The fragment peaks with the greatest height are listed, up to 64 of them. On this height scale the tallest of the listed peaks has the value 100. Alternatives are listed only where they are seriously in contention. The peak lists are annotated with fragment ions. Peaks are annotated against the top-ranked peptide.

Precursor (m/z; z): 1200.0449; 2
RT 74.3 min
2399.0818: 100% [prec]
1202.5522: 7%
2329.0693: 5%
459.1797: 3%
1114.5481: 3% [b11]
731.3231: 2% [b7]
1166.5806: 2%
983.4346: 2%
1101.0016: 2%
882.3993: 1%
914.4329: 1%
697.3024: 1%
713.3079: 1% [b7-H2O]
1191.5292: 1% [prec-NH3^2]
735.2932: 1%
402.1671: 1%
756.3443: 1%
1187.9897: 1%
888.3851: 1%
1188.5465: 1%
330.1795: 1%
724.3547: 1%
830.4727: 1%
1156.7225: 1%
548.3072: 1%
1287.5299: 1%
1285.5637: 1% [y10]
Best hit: SIGTNEEGVQVSEMDFEWSVR (prob. 60%) or anything else (prob. 40%)
Neutral mass: 2398.075 Da

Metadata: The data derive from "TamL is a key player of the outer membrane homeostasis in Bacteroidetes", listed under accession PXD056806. The sample was sourced from Flavobacterium johnsoniae. Conditions of this sample: medium: CYE medium. Digested with trypsin. Instrument used: timsTOF Pro.